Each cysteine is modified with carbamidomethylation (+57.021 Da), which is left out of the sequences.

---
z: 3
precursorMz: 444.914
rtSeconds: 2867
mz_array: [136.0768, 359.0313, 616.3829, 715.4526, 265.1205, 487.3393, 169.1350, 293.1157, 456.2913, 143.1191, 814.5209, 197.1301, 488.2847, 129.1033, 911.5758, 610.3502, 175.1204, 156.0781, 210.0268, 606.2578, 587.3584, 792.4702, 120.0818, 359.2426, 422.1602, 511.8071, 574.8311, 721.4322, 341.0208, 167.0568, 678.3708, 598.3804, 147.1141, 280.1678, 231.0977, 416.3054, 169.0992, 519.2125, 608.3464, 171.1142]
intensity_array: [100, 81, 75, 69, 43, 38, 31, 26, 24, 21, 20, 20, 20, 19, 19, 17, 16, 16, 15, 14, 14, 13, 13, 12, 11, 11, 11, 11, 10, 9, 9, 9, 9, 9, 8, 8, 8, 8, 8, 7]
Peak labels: 147.1141 (y1 +K), 416.3054 (y3 +LR), 487.3393 (y4 +A), 616.3829 (y5 +E), 715.4526 (y6 +V), 814.5209 (y7 +V), 911.5758 (y8 +P), 456.2913 (y8(2+)), 293.1157 (b2 +YE), 422.1602 (b3 +E), 519.2125 (b4 +P), 129.1033 (y1-H2O), 511.8071 (y9-H2O(2+)), 265.1205 (a2), 169.1350 (internal-PV-CO), 197.1301 (internal-PV), 136.0768 (imm. Y)
Assignment: YEEPVVEALRK
Confidence: 0.99
Also possible: none close
Molecular formula: C60H97N15O19
Bonds covered: 8 of 10
Order taken from the database: Y1-E2, L9-R10

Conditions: The protease used was trypsin. Instrument: Orbitrap Fusion Lumos (fragmentation by HCD).